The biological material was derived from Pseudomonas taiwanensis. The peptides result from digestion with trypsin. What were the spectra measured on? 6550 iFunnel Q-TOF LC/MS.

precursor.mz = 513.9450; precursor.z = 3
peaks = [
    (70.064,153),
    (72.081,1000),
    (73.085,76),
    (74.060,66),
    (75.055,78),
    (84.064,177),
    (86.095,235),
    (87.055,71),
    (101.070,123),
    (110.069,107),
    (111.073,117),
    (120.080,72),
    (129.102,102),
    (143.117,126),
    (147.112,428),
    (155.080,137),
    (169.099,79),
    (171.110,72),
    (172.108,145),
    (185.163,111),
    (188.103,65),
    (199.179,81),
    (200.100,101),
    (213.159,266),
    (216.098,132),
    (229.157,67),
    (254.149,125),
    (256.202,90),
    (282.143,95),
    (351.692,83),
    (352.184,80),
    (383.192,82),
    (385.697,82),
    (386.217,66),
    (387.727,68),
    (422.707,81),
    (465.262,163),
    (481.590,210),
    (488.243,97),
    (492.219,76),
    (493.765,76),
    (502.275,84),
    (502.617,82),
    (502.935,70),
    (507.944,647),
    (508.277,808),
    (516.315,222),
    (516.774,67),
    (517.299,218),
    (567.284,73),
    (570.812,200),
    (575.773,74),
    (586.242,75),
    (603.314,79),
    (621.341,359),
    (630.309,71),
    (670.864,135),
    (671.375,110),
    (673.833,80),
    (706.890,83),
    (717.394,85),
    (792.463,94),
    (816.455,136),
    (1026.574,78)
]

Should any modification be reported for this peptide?
No.

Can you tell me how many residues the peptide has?
Length: 14 residues.

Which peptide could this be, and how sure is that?
  QAVTNPHNTLFAVK: 99%

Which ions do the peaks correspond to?
- 70.064: imm(P)
- 72.081: imm(V)
- 73.085: imm(V) M+1
- 74.060: y1++
- 86.095: imm(L/I)
- 87.055: imm(N)
- 101.070: a1
- 110.069: imm(H)
- 120.080: imm(F)
- 129.102: y1-H2O
- 143.117: int. AV-CO
- 147.112: y1
- 171.110: int. AV
- 172.108: a2
- 188.103: int. TN-CO
- 200.100: b2
- 216.098: int. TN
- 229.157: y2-NH3
- 282.143: b3-NH3
- 383.192: b4-NH3
- 387.727: y7-H2O++
- 422.707: b8-H2O++
- 465.262: y8++
- 507.944: p-H2O+++
- 508.277: p-NH3+++
- 570.812: y10++
- 603.314: b11-H2O++
- 621.341: y11++
- 670.864: y12++
- 792.463: y7
- 1026.574: y9